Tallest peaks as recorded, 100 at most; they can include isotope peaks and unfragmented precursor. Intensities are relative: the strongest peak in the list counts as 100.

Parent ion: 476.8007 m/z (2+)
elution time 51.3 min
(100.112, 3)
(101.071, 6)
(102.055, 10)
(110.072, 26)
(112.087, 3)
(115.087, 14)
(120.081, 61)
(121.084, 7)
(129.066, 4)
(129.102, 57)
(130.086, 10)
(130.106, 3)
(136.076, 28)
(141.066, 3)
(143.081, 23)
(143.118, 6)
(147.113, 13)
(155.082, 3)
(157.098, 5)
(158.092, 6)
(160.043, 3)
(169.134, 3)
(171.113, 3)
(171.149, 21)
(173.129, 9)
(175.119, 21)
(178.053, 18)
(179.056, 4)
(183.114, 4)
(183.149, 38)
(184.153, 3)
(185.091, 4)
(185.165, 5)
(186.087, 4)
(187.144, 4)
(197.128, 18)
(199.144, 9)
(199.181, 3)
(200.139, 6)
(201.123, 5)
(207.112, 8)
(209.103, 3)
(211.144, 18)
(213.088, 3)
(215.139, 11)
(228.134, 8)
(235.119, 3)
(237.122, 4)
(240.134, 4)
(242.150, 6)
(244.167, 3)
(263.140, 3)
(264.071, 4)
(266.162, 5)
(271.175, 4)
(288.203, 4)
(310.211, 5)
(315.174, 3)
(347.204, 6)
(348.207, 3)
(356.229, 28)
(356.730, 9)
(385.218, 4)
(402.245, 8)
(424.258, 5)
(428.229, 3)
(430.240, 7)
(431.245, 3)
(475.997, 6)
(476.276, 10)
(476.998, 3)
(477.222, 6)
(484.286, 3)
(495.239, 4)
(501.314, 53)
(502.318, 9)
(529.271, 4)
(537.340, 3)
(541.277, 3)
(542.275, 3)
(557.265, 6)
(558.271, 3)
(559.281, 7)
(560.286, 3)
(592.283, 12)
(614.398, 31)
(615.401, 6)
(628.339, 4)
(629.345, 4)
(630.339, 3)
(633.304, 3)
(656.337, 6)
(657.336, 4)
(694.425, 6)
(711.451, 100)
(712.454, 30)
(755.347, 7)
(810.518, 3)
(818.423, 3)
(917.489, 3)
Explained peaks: 175.12 -> y(1) +R | 288.20 -> y(2) +L | 402.25 -> y(3) +N | 501.31 -> y(4) +V | 614.40 -> y(5) +I | 711.45 -> y(6) +P | 356.23 -> y(6)²⁺ | 810.52 -> y(7) +V | 143.08 -> b(2) +AA | 242.15 -> b(3) +V | 158.09 -> y(1)-NH3 | 271.18 -> y(2)-NH3 | 385.22 -> y(3)-NH3 | 484.29 -> y(4)-NH3 | 694.43 -> y(6)-NH3 | 115.09 -> a(2) | 310.21 -> int VPI | 424.26 -> int PIVN | 537.34 -> int PIVNL | 112.09 -> Imm-R-NH3 | 356.73 -> y(6)²⁺+i | 502.32 -> y(4)+i | 615.40 -> y(5)+i | 712.45 -> y(6)+i
Sequences that fit:
  AAVPIVNLR (0.99)
PTMs: none; Formula: C43H77N13O11; Monoisotopic mass: 951.5866 Da; Precursor error: +0.3 ppm; Intensity explained: 38%; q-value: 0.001; Observed mass: 951.587 Da; Residues whose order the peaks leave open: none

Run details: Sample origin: Sus scrofa domesticus. EVs isolated from serum-free conditioned medium of primary endometrial cells; proteins separated by 12.5% SDS-PAGE, in-gel trypsin digestion; nano-RP C18 LC (100 min gradient) on Q Exactive Plus, DDA; emPAI quantification. Experimental condition: strain: primary endometrial cells; material: extracellular vesicles from cell culture medium; medium: DMEM without fetal bovine serum. Protease: trypsin.